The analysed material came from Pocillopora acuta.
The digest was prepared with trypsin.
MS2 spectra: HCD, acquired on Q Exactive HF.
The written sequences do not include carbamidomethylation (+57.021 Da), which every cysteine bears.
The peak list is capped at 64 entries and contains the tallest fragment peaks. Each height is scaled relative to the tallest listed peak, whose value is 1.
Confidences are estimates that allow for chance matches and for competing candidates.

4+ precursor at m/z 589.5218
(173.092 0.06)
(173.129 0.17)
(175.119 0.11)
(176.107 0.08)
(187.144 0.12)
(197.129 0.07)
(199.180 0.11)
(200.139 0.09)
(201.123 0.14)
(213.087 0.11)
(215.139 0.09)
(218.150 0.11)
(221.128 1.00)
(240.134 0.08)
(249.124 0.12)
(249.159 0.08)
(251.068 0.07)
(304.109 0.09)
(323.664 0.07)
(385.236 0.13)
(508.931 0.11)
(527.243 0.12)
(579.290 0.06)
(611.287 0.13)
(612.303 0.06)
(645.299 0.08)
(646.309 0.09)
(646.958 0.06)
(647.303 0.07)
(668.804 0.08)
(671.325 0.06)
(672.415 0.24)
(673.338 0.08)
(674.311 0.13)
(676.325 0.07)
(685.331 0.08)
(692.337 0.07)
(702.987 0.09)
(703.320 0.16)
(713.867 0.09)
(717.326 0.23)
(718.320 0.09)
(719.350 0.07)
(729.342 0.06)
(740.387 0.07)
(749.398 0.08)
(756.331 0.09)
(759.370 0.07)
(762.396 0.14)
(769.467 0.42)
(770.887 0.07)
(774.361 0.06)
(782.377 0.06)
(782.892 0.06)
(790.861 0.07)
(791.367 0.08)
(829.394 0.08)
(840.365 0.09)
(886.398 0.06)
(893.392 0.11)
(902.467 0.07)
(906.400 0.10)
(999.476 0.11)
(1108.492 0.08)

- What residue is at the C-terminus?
  Lysine [K].

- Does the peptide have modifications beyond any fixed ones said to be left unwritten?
  Yes, record oxidation on M18.

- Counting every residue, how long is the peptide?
  20 residues.

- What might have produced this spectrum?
  TFPAKDDFPDLSQHNNYM[Oxidation]AK (confidence 0.99)

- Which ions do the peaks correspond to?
  218.150 is y2 | 756.331 is y6 | 893.392 is y7 | 1108.492 is y9 | 611.287 is y10^2 | 668.804 is y11^2 | 717.326 is y12^2 | 790.861 is y13^2 | 646.958 is y16^3 | 702.987 is y18^3 | 249.124 is b2 | 200.139 is y2-H2O | 201.123 is y2-NH3 | 692.337 is y6-CH4SO | 829.394 is y7-CH4SO | 579.290 is y10-CH4SO^2 | 685.331 is y12-CH4SO^2 | 791.367 is b14-H2O^2 | 221.128 is a2 | 527.243 is internal PAKDD | 674.311 is internal PAKDDF | 703.320 is y18^3 isotope

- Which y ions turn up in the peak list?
  y2, y6, y7, y9, y10, y11, y12, y13, y16 and y18.